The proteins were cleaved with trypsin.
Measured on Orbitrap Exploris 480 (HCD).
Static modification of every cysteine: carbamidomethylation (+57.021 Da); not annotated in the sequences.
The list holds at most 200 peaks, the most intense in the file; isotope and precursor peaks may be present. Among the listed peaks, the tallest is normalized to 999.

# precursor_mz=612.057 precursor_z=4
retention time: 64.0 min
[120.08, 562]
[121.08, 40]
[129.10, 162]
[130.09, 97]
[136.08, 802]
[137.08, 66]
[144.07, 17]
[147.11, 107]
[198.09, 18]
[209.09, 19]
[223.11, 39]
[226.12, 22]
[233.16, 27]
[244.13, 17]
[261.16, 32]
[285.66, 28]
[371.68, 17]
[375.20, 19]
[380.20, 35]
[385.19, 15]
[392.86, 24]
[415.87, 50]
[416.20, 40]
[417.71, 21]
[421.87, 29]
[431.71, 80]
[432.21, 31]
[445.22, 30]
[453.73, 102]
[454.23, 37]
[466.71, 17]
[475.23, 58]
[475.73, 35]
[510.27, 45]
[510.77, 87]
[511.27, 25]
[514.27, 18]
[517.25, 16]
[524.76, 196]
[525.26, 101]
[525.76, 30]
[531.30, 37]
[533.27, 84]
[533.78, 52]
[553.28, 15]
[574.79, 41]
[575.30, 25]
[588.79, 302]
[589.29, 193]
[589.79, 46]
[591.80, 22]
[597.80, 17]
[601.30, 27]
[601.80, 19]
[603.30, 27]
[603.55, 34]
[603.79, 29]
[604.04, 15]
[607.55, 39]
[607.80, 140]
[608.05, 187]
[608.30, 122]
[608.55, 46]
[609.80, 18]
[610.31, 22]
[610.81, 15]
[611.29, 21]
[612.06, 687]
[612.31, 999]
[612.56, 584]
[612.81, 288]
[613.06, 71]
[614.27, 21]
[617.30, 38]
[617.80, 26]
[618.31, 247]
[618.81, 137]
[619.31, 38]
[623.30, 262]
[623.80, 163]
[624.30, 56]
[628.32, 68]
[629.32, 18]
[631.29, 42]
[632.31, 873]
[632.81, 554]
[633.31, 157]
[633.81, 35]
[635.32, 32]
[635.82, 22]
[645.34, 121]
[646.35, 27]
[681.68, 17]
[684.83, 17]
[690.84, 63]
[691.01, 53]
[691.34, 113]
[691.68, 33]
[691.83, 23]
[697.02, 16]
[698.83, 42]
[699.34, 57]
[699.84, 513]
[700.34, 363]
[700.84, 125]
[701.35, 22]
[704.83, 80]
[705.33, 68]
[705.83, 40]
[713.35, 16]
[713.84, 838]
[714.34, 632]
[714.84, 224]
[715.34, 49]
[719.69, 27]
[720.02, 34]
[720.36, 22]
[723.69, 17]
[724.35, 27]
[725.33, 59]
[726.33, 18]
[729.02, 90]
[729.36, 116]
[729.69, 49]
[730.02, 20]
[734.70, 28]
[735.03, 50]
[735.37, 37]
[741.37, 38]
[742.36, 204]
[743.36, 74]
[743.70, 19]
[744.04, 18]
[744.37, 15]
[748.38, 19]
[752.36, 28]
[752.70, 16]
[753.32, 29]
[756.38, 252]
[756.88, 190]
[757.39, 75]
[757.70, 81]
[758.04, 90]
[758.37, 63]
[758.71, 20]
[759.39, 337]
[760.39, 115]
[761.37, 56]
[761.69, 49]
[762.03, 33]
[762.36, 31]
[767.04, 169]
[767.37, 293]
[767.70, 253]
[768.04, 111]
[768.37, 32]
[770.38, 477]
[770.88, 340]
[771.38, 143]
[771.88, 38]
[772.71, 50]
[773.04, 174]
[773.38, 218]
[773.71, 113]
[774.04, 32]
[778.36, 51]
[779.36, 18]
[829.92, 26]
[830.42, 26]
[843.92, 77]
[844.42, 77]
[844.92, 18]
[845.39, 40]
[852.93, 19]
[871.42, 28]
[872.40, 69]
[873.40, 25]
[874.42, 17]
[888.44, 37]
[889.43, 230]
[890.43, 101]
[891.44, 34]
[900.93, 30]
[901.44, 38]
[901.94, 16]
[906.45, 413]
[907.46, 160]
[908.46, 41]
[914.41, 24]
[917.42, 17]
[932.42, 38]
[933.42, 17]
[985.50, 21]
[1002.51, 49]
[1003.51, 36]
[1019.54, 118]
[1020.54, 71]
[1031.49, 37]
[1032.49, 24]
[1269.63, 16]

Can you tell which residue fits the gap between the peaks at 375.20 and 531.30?
Peak-to-peak difference 156.10; matches arginine (R), residue mass 156.10.

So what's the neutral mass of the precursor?
Take the m/z, subtract 1.00728, multiply what remains by 4, and you get 2444.199 Da.

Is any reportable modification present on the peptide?
Yes, acetylation on the N-terminus.

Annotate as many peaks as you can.
120.08 -> imm. F, 121.08 -> imm. F M+1, 129.10 -> y1-H2O, 130.09 -> y1-NH3, 136.08 -> imm. Y, 137.08 -> imm. Y M+1, 144.07 -> b1, 147.11 -> y1, 244.13 -> y2-NH3, 261.16 -> y2, 285.66 -> b4^2+, 371.68 -> y6-NH3^2+, 375.20 -> y3, 380.20 -> y6^2+, 385.19 -> internal NNR, 392.86 -> b9^3+, 421.87 -> b10^3+, 431.71 -> b6^2+, 432.21 -> b6^2+ M+1, 445.22 -> y7-NH3^2+, 453.73 -> y7^2+, 454.23 -> y7^2+ M+1, 466.71 -> b7-NH3^2+, 475.23 -> b7^2+, 475.73 -> b7^2+ M+1, 510.27 -> y8^2+, 514.27 -> y4-NH3, 524.76 -> b8^2+, 525.26 -> b8^2+ M+1, 525.76 -> b8^2+ M+2, 531.30 -> y4, 553.28 -> b4-NH3, 588.79 -> b9^2+, 589.29 -> b9^2+ M+1, 589.79 -> b9^2+ M+2, 591.80 -> y9^2+, 607.55 -> parent-H2O^4+, 607.80 -> parent-NH3^4+, 608.05 -> parent-NH3^4+ M+1, 608.30 -> parent-NH3^4+ M+2, 608.55 -> parent-NH3^4+ M+3, 612.06 -> parent^4+, 612.31 -> parent^4+ M+1, 612.56 -> parent^4+ M+2, 612.81 -> parent^4+ M+3, 623.30 -> b10-H2O^2+, 623.80 -> b10-H2O^2+ M+1, 624.30 -> b10-H2O^2+ M+2, 628.32 -> y5-NH3, 629.32 -> y5-NH3 M+1, 632.31 -> b10^2+, 632.81 -> b10^2+ M+1, 633.31 -> b10^2+ M+2, 633.81 -> b10^2+ M+3, 635.32 -> y10^2+, 635.82 -> y10^2+ M+1, 645.34 -> y5, 690.84 -> y11-NH3^2+, 691.01 -> b16^3+, 691.34 -> b16^3+ M+1, 691.68 -> b16^3+ M+2, 704.83 -> b11-H2O^2+, 705.33 -> b11-H2O^2+ M+1, 705.83 -> b11-H2O^2+ M+2, 713.84 -> b11^2+, 714.34 -> b11^2+ M+1, 714.84 -> b11^2+ M+2, 715.34 -> b11^2+ M+3, 729.02 -> b17^3+, 729.36 -> b17^3+ M+1, 729.69 -> b17^3+ M+2, 730.02 -> b17^3+ M+3, 742.36 -> y6-NH3, 743.36 -> y6-NH3 M+1, 744.37 -> y6-NH3 M+2, 759.39 -> y6, 760.39 -> y6 M+1, 761.37 -> b12-H2O^2+, 767.04 -> b18^3+, 767.37 -> b18^3+ M+1, 767.70 -> b18^3+ M+2, 768.04 -> b18^3+ M+3, 770.38 -> b12^2+, 770.88 -> b12^2+ M+1, 771.38 -> b12^2+ M+2, 771.88 -> b12^2+ M+3, 843.92 -> b13^2+, 844.42 -> b13^2+ M+1, 844.92 -> b13^2+ M+2, 845.39 -> b6-NH3, 889.43 -> y7-NH3, 890.43 -> y7-NH3 M+1, 891.44 -> y7-NH3 M+2, 900.93 -> b14^2+, 901.44 -> b14^2+ M+1, 901.94 -> b14^2+ M+2, 906.45 -> y7, 907.46 -> y7 M+1, 908.46 -> y7 M+2, 932.42 -> b7-NH3, 933.42 -> b7-NH3 M+1, 1002.51 -> y8-NH3, 1003.51 -> y8-NH3 M+1, 1019.54 -> y8, 1020.54 -> y8 M+1, 1031.49 -> b8-NH3, 1032.49 -> b8-NH3 M+1, 1269.63 -> y10

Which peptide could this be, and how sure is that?
- (ac)-TNRRYESVQSYLFNNRNNK (99%)

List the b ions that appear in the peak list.
b1, b4, b6, b7, b8, b9, b10, b11, b12, b13, b14, b16, b17 and b18.

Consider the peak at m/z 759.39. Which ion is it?
At m/z 759.39 the ion is y6, which denotes the last 6 residues (NNRNNK), charge 1+.

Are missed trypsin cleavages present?
The number of missed sites is 3: after R3, R4 and R16.

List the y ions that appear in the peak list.
y1, y2, y3, y4, y5, y6, y7, y8, y9 and y10.